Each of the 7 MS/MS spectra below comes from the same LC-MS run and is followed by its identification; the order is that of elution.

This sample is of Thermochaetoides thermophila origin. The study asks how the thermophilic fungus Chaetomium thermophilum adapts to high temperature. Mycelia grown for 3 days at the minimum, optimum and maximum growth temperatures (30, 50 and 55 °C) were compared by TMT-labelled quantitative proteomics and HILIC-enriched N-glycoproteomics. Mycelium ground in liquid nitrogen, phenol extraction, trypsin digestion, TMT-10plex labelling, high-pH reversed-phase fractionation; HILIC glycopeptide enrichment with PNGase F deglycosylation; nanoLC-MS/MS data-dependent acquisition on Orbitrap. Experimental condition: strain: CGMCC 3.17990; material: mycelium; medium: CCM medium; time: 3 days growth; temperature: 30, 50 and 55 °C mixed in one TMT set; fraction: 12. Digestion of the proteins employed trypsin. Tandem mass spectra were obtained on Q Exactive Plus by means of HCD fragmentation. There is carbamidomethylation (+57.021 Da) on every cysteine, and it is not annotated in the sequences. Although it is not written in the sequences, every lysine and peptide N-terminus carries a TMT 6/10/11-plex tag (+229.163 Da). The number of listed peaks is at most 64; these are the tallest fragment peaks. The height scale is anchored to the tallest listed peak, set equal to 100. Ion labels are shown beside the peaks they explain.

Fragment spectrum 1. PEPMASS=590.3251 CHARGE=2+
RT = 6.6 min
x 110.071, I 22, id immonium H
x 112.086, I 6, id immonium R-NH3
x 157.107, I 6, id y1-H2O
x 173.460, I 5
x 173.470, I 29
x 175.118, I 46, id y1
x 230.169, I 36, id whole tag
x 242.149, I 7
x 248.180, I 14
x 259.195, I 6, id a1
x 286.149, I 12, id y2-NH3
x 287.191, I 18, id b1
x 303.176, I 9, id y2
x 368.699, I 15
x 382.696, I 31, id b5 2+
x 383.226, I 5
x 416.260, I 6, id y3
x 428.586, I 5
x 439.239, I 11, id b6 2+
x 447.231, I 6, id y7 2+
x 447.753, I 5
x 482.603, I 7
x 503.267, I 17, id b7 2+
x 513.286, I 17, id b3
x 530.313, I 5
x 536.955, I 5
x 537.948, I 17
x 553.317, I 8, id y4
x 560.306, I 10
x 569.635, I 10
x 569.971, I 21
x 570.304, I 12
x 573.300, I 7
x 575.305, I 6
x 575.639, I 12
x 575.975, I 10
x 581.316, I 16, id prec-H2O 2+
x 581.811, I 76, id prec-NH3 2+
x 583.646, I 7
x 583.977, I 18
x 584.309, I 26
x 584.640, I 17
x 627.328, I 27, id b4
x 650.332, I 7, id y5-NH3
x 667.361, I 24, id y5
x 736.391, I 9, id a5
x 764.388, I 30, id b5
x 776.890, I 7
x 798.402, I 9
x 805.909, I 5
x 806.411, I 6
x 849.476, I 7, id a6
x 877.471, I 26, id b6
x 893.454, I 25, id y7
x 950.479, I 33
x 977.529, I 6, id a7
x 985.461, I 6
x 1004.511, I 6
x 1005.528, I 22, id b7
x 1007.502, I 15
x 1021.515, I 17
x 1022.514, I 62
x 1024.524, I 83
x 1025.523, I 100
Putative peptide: GPENHLQR
Conf.: near certain, 99%
PTMs: only the fixed ones; Theoretical neutral mass: 1178.6359 Da; Mass error: -0.2 ppm; Share of listed intensity explained: 46%; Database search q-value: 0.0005; Species: Chaetomium thermophilum

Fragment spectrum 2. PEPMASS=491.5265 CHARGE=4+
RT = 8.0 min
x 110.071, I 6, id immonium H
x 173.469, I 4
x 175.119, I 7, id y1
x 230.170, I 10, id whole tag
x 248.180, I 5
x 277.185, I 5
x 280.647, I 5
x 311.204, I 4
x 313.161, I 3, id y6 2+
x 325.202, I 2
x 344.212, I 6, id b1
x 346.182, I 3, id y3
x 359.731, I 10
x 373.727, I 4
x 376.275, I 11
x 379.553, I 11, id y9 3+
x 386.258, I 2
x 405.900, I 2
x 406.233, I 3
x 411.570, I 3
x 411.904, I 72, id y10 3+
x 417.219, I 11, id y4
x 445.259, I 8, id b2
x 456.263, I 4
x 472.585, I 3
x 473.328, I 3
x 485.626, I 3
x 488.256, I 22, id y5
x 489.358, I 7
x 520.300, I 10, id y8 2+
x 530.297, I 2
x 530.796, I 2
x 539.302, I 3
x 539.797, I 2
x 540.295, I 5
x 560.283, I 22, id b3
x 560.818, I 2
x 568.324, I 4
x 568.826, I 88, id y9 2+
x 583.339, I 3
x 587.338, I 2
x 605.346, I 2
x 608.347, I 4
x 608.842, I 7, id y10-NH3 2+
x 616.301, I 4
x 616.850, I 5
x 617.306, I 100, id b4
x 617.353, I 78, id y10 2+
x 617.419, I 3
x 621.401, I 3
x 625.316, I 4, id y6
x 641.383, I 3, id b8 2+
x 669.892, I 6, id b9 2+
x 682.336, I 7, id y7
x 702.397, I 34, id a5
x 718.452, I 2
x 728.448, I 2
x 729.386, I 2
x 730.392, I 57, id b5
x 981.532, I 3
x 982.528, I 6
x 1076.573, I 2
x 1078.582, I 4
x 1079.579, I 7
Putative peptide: NTDGLPPKGHAAGNR
Conf.: near certain, 99%
PTMs: only the fixed ones; Theoretical neutral mass: 1962.0801 Da; Mass error: -1.6 ppm; Share of listed intensity explained: 79%; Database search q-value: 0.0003; Species: Chaetomium thermophilum

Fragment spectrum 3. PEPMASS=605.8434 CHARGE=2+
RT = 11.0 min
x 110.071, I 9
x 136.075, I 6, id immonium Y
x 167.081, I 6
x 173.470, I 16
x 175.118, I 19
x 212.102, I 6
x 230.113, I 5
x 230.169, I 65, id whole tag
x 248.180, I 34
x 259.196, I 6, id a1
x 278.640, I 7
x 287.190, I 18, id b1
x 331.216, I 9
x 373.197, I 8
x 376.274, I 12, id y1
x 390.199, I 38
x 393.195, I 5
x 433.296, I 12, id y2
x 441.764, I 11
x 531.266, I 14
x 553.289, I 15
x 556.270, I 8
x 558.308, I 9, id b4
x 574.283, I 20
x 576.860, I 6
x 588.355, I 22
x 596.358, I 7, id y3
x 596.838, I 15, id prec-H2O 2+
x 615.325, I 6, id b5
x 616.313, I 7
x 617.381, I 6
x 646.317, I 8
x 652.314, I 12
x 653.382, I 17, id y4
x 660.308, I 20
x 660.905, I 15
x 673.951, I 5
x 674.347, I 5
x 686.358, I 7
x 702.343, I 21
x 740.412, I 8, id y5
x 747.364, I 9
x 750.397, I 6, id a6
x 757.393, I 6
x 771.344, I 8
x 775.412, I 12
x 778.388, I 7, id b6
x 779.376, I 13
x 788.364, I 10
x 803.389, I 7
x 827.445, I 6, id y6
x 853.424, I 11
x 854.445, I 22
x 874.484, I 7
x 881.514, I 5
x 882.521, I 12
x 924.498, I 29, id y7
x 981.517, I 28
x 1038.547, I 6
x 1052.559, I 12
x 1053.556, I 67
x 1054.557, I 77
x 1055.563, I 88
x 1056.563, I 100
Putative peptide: GPSSGYGK
Conf.: very likely, 90%
PTMs: only the fixed ones; Theoretical neutral mass: 1209.6759 Da; Mass error: -3.0 ppm; Share of listed intensity explained: 21%; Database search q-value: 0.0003; Species: Chaetomium thermophilum

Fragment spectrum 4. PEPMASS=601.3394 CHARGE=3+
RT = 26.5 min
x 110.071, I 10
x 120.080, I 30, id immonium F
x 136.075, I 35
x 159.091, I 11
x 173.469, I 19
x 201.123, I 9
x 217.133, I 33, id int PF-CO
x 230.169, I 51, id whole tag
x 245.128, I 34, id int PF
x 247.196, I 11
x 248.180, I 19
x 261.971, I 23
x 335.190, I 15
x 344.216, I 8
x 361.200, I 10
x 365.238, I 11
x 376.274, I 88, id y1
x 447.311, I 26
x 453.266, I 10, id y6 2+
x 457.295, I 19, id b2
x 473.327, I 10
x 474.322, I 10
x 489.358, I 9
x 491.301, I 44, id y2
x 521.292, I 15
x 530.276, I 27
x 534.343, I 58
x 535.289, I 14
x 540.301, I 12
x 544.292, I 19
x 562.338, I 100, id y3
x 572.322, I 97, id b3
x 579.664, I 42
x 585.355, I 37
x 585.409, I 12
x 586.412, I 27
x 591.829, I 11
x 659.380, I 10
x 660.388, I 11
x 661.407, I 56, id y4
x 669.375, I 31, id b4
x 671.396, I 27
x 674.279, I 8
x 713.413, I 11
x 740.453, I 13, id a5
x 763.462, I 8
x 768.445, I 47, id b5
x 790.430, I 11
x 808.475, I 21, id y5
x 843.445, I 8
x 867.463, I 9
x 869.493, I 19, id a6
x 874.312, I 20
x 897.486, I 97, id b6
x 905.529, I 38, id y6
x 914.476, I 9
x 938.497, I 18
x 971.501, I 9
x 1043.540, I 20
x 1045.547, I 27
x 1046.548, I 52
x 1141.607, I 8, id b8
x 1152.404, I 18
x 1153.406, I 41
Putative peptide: LNDPVEPFVADK
Conf.: near certain, 99%
PTMs: only the fixed ones; Theoretical neutral mass: 1801.0027 Da; Mass error: -3.5 ppm; Share of listed intensity explained: 50%; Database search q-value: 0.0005; Species: Chaetomium thermophilum

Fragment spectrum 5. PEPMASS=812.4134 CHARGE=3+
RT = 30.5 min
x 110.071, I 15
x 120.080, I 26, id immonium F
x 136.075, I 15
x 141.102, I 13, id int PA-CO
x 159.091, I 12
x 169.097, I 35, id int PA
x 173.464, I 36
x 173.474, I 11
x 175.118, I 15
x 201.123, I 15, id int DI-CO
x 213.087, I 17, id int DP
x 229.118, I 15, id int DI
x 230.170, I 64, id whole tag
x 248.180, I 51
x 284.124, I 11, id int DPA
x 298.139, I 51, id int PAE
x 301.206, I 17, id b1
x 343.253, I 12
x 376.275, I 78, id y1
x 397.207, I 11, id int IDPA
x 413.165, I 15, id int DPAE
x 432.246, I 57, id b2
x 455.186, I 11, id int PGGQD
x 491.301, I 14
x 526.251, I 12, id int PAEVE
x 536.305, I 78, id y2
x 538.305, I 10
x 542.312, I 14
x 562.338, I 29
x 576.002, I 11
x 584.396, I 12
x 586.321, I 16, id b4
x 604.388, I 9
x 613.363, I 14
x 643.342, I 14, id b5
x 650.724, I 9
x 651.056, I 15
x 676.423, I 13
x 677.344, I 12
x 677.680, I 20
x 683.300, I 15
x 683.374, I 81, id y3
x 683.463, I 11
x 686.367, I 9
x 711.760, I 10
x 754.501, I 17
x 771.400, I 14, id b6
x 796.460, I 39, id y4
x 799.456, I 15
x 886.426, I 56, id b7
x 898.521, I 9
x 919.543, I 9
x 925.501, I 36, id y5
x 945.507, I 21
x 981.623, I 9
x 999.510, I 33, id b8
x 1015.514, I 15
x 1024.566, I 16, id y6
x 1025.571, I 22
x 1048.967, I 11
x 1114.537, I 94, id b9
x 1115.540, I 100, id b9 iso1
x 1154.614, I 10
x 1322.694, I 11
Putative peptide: AMPGGQDIDPAEVELFCK
Conf.: near certain, 99%
PTMs: only the fixed ones; Theoretical neutral mass: 2434.2278 Da; Mass error: -3.9 ppm; Share of listed intensity explained: 65%; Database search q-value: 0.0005; Species: Chaetomium thermophilum

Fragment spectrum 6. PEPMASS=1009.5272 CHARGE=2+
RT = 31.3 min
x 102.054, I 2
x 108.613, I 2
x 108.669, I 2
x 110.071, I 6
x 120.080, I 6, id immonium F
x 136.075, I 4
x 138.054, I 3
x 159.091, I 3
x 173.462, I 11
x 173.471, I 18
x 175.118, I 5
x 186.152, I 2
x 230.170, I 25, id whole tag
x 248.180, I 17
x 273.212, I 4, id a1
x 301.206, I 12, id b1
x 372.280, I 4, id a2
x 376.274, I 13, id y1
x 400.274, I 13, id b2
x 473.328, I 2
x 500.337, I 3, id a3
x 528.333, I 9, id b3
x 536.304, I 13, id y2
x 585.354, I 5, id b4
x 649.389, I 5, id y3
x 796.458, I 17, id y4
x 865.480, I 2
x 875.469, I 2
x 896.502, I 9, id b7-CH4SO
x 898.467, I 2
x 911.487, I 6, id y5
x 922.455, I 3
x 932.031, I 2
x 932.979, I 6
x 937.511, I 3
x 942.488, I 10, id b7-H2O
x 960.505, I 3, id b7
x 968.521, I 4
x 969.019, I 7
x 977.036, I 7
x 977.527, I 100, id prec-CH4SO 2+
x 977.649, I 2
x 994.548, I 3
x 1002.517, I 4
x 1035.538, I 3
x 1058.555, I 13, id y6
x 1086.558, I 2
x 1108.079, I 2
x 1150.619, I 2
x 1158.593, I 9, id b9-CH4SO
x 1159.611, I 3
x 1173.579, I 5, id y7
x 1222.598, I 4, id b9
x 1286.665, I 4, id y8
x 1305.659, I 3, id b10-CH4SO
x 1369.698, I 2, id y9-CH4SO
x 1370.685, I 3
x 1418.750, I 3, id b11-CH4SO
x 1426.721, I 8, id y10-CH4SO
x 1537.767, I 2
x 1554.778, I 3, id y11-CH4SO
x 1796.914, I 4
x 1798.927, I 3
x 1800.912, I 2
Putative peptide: AVQGM(ox)LDFDFICK
Conf.: near certain, 99%
PTMs: oxidation on M5; Theoretical neutral mass: 2017.0419 Da; Mass error: -1.0 ppm; Share of listed intensity explained: 67%; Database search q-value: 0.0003; Species: Chaetomium thermophilum

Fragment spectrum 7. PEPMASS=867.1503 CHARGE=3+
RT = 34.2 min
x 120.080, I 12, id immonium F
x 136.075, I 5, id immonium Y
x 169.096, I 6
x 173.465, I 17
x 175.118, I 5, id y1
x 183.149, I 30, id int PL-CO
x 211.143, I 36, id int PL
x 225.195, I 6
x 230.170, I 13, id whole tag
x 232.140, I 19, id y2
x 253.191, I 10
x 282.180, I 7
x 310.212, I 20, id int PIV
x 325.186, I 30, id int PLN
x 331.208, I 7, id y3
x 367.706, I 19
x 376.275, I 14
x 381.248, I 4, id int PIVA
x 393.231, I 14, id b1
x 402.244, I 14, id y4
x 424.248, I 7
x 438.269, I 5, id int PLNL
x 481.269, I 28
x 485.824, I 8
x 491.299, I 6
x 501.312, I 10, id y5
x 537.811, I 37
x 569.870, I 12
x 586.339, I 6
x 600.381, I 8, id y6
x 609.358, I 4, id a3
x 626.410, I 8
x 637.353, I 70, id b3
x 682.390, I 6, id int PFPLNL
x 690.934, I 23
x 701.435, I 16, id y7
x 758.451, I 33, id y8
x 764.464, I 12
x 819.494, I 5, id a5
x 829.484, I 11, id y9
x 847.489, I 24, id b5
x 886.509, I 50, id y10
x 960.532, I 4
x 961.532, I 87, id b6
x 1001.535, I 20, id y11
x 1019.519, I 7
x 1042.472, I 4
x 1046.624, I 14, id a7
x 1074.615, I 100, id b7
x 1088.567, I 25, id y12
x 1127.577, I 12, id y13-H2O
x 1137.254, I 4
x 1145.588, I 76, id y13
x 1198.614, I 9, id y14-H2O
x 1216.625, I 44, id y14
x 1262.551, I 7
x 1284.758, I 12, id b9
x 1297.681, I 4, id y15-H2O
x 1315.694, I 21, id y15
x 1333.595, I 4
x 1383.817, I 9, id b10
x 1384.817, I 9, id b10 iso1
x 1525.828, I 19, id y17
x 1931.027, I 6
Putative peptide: YPFPLNLPIVAGSDGAGTVVAVGR
Conf.: near certain, 99%
PTMs: only the fixed ones; Theoretical neutral mass: 2598.4373 Da; Mass error: -3.1 ppm; Share of listed intensity explained: 78%; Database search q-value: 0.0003; Species: Chaetomium thermophilum